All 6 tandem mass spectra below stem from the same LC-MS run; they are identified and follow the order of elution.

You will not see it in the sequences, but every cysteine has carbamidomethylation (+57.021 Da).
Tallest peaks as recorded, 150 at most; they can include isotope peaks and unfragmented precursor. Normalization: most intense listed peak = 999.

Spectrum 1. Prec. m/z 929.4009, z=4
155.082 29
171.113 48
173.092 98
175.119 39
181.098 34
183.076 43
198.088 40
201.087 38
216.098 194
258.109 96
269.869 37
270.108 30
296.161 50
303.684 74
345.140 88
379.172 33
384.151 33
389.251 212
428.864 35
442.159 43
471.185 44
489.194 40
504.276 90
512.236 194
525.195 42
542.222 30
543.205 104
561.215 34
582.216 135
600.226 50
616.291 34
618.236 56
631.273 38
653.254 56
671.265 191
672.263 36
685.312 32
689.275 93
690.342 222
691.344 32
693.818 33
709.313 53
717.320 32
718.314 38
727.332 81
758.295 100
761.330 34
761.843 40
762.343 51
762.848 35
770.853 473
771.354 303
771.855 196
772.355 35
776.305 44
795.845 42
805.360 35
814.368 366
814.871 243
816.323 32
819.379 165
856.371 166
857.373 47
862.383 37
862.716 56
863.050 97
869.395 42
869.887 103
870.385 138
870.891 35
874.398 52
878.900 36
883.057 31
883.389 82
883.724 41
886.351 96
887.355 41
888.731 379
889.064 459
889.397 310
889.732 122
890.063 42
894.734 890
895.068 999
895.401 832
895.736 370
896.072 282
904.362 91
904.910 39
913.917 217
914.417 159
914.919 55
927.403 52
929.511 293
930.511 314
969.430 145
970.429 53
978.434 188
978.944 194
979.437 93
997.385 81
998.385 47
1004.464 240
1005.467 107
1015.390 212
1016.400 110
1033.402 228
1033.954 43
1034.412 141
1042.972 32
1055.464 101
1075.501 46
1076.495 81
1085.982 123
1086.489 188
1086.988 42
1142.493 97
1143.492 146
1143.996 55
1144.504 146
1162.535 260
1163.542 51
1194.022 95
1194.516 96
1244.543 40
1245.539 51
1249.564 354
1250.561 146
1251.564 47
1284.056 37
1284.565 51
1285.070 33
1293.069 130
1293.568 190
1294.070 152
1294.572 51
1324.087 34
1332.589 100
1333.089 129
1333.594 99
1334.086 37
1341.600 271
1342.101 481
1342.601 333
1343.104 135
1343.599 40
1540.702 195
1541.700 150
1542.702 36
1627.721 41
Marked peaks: 895.068 is y26 3+ 13C; 894.734 is y26 3+; 895.401 is y26 3+ 13C2; 1342.101 is y26 2+ 13C; 770.853 is y15 2+; 895.736 is y26 3+ 13C3; 814.368 is y16 2+; 1249.564 is y12; 1342.601 is y26 2+ 13C2; 771.354 is y15 2+ 13C; 1341.600 is y26 2+; 1162.535 is y11; 814.871 is y16 2+ 13C; 1004.464 is y9; 1033.402 is b11; 690.342 is y6; 913.917 is y18 2+; 389.251 is y3; 1015.390 is b11-H2O; 771.855 is y15 2+ 13C2; 1540.702 is y15; 512.236 is int PPTTD; 978.944 is y19 2+ 13C; 216.098 is int SQ; 671.265 is b8-H2O; 1293.568 is y25 2+ 13C; 1086.489 is y21 2+ 13C; 978.434 is y19 2+; 819.379 is y7; 914.417 is y18 2+ 13C; 1294.070 is y25 2+ 13C2; 1541.700 is y15 13C; 1250.561 is y12 13C; 1143.492 is y22 2+; 1144.504 is y22 2+ 13C2; 969.430 is y19-H2O 2+; 1034.412 is b11 13C; 870.385 is y17-NH3 2+ 13C; 1343.104 is y26 2+ 13C3; 1293.069 is y25 2+; 1333.089 is y26-H2O 2+ 13C; 1085.982 is y21 2+; 1016.400 is b11-H2O 13C; 1005.467 is y9 13C; 543.205 is b6-H2O; 869.887 is y17-NH3 2+; 1332.589 is y26-H2O 2+; 758.295 is b9-H2O; 1333.594 is y26-H2O 2+ 13C2; 173.092 is a2; 863.050 is y25 3+ 13C2; 1194.516 is y23 2+ 13C; 258.109 is int QE; 886.351 is b10-H2O; 1194.022 is y23 2+; 689.275 is b8; 904.362 is b10; 504.276 is y4; 345.140 is int SQE; 618.236 is b7; 862.716 is y25 3+ 13C; 914.919 is y18 2+ 13C2; 1143.996 is y22 2+ 13C; 1284.565 is y25-H2O 2+ 13C; 1294.572 is y25 2+ 13C3; 1163.542 is y11 13C; 762.343 is y15-NH3 2+; 600.226 is b7-H2O; 296.161 is int PPT; 1251.564 is y12 13C2; 1075.501 is y10; 776.305 is b9; 442.159 is b5-H2O; 1033.954 is y20-NH3 2+; 183.076 is b2-H2O; 869.395 is y17-H2O 2+; 1086.988 is y21 2+ 13C2; 887.355 is b10-H2O 13C; 1627.721 is y16; 198.088 is int SQ-H2O; 761.843 is y15-H2O 2+; 1244.543 is y24 2+; 175.119 is y1; 904.910 is y18-H2O 2+; 201.087 is b2; 862.383 is y25 3+; 1284.056 is y25-H2O 2+; 1334.086 is y26-H2O 2+ 13C3; 1542.702 is y15 13C2; 672.263 is b8-H2O 13C; 870.891 is y17-NH3 2+ 13C2; 772.355 is y15 2+ 13C3; 762.848 is y15-NH3 2+ 13C; 805.360 is y16-H2O 2+; 561.215 is b6; 616.291 is y5-NH3; 1285.070 is y25-H2O 2+ 13C2; 693.818 is y13 2+; 379.172 is int SPGH; 691.344 is y6 13C; 270.108 is b3-H2O; 155.082 is int PG
Candidates:
  EASDGTGASQEPPTTDSQEAQSPGHSSAGQEGEDTLR - 0.99
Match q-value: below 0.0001
Organism: Homo sapiens

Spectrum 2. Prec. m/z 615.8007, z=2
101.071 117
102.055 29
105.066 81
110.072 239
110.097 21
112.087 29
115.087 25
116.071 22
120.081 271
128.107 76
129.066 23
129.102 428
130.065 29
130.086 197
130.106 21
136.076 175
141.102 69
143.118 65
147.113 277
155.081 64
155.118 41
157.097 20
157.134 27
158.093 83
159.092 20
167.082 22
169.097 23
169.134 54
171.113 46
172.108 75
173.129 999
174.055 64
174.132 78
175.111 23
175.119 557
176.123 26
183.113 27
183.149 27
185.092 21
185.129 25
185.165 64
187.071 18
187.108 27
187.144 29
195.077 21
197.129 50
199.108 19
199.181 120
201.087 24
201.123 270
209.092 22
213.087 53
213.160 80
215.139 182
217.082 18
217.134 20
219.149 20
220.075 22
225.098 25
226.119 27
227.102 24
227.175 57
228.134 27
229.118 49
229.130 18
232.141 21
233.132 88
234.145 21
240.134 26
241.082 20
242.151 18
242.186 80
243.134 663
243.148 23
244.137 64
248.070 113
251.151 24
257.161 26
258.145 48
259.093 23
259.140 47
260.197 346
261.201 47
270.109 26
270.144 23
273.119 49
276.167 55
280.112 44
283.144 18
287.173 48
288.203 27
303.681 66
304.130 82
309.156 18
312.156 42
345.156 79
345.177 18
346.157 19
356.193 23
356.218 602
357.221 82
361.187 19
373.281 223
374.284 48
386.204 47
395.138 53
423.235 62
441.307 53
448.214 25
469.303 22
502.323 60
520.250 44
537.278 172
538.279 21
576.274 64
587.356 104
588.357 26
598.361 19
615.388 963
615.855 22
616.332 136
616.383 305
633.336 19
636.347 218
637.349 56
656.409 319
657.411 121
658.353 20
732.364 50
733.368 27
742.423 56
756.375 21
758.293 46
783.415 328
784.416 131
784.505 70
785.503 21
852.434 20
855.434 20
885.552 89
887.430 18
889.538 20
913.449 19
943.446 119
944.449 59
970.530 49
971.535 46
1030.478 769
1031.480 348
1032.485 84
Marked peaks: 173.129 is a2; 1030.478 is y8; 175.119 is y1; 1031.480 is y8 13C; 783.415 is y6; 120.081 is Imm-F; 201.123 is b2; 636.347 is y5; 537.278 is y4; 784.416 is y6 13C; 943.446 is y7; 1032.485 is y8 13C2; 158.093 is y1-NH3; 174.132 is a2 13C; 423.235 is y3; 944.449 is y7 13C; 637.349 is y5 13C; 276.167 is y2; 395.138 is int SCF; 259.140 is y2-NH3; 520.250 is y4-NH3; 112.087 is Imm-R-NH3; 183.113 is b2-H2O; 176.123 is y1 13C; 270.144 is b3-H2O; 538.279 is y4 13C; 361.187 is int FVN
Candidates:
  TVSCFVNFTR - 0.99
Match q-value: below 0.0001
Organism: Homo sapiens

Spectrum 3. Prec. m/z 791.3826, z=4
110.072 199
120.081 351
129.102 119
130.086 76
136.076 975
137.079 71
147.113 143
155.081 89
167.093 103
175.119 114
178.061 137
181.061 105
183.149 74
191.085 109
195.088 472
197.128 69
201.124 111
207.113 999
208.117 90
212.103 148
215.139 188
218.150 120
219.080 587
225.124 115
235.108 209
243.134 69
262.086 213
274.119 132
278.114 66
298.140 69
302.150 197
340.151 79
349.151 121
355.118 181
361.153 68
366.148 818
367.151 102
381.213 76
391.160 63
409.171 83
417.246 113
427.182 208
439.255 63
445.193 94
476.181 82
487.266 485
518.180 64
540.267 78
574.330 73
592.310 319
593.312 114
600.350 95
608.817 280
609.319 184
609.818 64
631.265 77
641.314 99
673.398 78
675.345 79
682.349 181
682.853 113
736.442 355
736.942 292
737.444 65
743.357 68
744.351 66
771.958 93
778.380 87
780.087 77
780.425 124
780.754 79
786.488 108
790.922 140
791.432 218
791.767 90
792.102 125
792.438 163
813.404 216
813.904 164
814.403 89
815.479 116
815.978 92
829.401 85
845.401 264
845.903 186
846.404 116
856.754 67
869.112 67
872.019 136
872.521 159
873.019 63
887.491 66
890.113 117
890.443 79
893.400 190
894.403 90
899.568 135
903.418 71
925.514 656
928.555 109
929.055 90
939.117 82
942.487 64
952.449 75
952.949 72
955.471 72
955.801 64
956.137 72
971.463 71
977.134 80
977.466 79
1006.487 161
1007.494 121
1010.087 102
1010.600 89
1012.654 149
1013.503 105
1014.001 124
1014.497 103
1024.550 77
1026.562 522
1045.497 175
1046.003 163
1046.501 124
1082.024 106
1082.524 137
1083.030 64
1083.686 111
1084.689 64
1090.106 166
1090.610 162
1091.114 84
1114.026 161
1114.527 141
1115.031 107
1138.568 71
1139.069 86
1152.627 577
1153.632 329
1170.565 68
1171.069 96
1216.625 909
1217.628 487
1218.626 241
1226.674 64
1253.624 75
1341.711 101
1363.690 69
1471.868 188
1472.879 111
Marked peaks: 207.113 is a2; 136.076 is Imm-Y; 120.081 is Imm-F; 592.310 is y5; 845.401 is y13 2+; 813.404 is y13-CH4SO 2+; 235.108 is b2; 110.072 is Imm-H; 845.903 is y13 2+ 13C; 1045.497 is y17 2+; 813.904 is y13-CH4SO 2+ 13C; 1046.003 is y17 2+ 13C; 1114.026 is y18 2+; 147.113 is y1; 1114.527 is y18 2+ 13C; 1082.524 is y18-CH4SO 2+ 13C; 1014.001 is y17-CH4SO 2+ 13C; 1046.501 is y17 2+ 13C2; 349.151 is b3; 218.150 is y2; 129.102 is y1-H2O; 846.404 is y13 2+ 13C2; 593.312 is y5 13C; 201.124 is y2-NH3; 1115.031 is y18 2+ 13C2; 1082.024 is y18-CH4SO 2+; 1013.503 is y17-CH4SO 2+; 1014.497 is y17-CH4SO 2+ 13C2; 1171.069 is y19 2+ 13C; 208.117 is a2 13C; 814.403 is y13-CH4SO 2+ 13C2; 1139.069 is y19-CH4SO 2+ 13C; 476.181 is int NM(ox)VD; 675.345 is y6-CH4SO; 130.086 is y1-NH3; 381.213 is y3; 952.449 is y15 2+; 952.949 is y15 2+ 13C; 1138.568 is y19-CH4SO 2+; 137.079 is Imm-Y 13C; 361.153 is int NM(ox)V; 1170.565 is y19 2+; 856.754 is y21 3+; 1083.030 is y18-CH4SO 2+ 13C2
Candidates:
  AYNM(ox)VDIIHSVVDEREFFEIM(ox)PNYAK - 0.90
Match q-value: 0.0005
Organism: Homo sapiens

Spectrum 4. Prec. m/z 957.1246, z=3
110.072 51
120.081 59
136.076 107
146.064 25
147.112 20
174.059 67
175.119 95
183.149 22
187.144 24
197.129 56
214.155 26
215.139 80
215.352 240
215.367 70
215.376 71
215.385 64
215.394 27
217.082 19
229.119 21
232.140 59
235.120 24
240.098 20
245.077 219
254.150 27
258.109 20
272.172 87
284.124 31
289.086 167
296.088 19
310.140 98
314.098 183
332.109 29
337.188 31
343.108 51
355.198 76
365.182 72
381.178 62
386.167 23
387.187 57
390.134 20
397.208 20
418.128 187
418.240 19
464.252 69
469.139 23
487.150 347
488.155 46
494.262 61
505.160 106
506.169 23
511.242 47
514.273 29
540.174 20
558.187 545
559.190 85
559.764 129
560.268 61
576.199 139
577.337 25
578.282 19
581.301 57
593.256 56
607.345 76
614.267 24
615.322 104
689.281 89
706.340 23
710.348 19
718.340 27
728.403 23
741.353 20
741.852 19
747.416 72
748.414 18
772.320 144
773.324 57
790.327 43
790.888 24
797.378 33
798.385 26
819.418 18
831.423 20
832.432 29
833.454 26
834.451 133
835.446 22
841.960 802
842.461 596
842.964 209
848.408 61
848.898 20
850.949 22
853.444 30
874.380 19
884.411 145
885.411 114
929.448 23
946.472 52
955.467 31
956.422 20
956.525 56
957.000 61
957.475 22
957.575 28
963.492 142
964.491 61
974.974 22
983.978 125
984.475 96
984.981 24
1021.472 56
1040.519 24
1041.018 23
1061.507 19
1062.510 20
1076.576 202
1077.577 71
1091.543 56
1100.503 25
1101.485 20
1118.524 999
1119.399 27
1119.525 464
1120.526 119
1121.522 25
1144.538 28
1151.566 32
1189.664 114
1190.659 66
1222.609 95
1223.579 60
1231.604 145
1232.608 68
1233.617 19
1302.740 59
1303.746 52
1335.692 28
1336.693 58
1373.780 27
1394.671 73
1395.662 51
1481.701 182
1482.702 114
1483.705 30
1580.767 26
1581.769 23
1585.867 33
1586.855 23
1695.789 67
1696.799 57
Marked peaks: 1118.524 is y10; 558.187 is b5-H2O; 1119.525 is y10 13C; 487.150 is b4-H2O; 245.077 is int DE; 418.128 is b3; 314.098 is int DES-H2O; 1481.701 is y13; 289.086 is b2; 1231.604 is y11; 884.411 is y8; 772.320 is b7-H2O; 576.199 is b5; 559.764 is y10 2+; 983.978 is y18 2+; 1120.526 is y10 13C2; 1482.702 is y13 13C; 885.411 is y8 13C; 136.076 is Imm-Y; 505.160 is b4; 984.475 is y18 2+ 13C; 175.119 is y1; 689.281 is b6; 559.190 is b5-H2O 13C; 215.139 is int LT; 1394.671 is y12; 1232.608 is y11 13C; 1695.789 is y15; 174.059 is b1; 848.408 is y15 2+; 560.268 is y10 2+ 13C; 232.140 is y2; 773.324 is b7-H2O 13C; 1696.799 is y15 13C; 581.301 is y5; 387.187 is int GTID; 1021.472 is y9; 197.129 is int LT-H2O; 110.072 is Imm-H; 1395.662 is y12 13C; 511.242 is y9 2+; 488.155 is b4-H2O 13C; 790.327 is b7; 797.378 is y7; 955.467 is y17 2+; 1483.705 is y13 13C2; 332.109 is int DES; 1580.767 is y14; 798.385 is y7 13C; 146.064 is a1; 1121.522 is y10 13C3; 1100.503 is y10-H2O; 187.144 is int LT-CO; 1040.519 is y19 2+; 790.888 is y14 2+; 235.120 is int PH; 984.981 is y18 2+ 13C2; 1581.769 is y14 13C; 1041.018 is y19 2+ 13C; 974.974 is y18-H2O 2+; 229.119 is int ID; 390.134 is a3; 741.353 is y13 2+; 1233.617 is y11 13C2; 418.240 is y4; 741.852 is y13 2+ 13C; 217.082 is int ES; 710.348 is y6
Candidates:
  (ac)-MDESALTLGTIDVSYLPHSSEYSVGR - 0.99
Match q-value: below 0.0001
Organism: Homo sapiens

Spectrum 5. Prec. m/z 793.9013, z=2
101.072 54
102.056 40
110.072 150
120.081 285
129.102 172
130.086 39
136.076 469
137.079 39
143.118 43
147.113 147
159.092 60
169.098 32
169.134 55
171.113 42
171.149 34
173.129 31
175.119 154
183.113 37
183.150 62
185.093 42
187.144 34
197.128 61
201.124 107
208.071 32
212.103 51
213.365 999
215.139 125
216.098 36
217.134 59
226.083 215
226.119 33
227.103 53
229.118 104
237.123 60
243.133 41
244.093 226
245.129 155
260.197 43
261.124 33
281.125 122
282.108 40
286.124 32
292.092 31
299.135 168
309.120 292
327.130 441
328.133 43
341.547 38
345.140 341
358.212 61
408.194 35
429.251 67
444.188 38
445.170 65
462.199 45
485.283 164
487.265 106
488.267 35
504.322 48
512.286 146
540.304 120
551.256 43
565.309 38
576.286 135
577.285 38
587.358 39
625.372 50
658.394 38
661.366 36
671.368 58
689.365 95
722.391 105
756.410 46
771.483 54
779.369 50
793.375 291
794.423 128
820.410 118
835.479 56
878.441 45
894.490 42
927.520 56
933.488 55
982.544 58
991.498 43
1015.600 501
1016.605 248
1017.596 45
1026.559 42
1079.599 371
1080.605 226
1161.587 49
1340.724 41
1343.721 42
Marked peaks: 1015.600 is y9-CH4SO; 136.076 is Imm-Y; 327.130 is b3-H2O; 1079.599 is y9; 345.140 is b3; 120.081 is Imm-F; 1016.605 is y9-CH4SO 13C; 244.093 is b2; 1080.605 is y9 13C; 226.083 is b2-H2O; 129.102 is y1-H2O; 147.113 is y1; 576.286 is int PFLAM(ox); 540.304 is y9 2+; 722.391 is y6; 689.365 is int PFLAM(ox)I; 429.251 is int PFLA; 358.212 is int PFL; 982.544 is y8; 835.479 is y7; 771.483 is y7-CH4SO; 504.322 is y4; 260.197 is y2; 328.133 is b3-H2O 13C; 1343.721 is y11; 102.056 is a1; 587.358 is y5-CH4SO; 130.086 is y1-NH3; 137.079 is Imm-Y 13C; 577.285 is int PFLAM(ox) 13C; 658.394 is y6-CH4SO; 216.098 is a2; 408.194 is int YPF
Candidates:
  ENTYPFLAM(ox)IMLK - 0.98
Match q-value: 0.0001

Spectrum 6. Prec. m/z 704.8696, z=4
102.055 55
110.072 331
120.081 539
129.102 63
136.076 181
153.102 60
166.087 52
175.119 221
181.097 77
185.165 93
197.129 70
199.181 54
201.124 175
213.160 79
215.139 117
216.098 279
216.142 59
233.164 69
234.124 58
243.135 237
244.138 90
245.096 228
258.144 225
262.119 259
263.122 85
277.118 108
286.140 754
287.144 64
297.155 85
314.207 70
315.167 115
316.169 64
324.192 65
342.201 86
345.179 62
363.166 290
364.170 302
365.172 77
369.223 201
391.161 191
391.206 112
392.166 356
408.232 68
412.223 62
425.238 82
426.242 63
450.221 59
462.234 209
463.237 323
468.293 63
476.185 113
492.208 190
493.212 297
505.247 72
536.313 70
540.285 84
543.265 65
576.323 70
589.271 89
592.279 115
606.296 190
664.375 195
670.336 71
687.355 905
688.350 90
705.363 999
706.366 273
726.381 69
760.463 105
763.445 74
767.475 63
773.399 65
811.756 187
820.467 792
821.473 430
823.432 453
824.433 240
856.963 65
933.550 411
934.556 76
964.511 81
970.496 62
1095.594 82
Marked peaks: 820.467 is y8; 286.140 is b3; 120.081 is Imm-F; 821.473 is y8 13C; 933.550 is y9; 392.166 is int PM(ox)F; 110.072 is Imm-H; 258.144 is a3; 175.119 is y1; 664.375 is y6; 964.511 is y18 2+; 934.556 is y9 13C; 763.445 is y7; 505.247 is int PM(ox)FI; 856.963 is y16 2+; 287.144 is b3 13C
Candidates:
  DGLVPM(ox)FINTHSGLFTHLGVFTLGAR - 0.90
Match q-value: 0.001
Organism: Homo sapiens

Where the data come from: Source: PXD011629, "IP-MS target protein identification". Sample details: material: SDS-PAGE gel band of immunoprecipitate; treatment: immunoprecipitation with monoclonal antibody; extract: antibody pull-down, in-gel digest. The protein sample was treated with trypsin for digestion. Precursors were fragmented using HCD.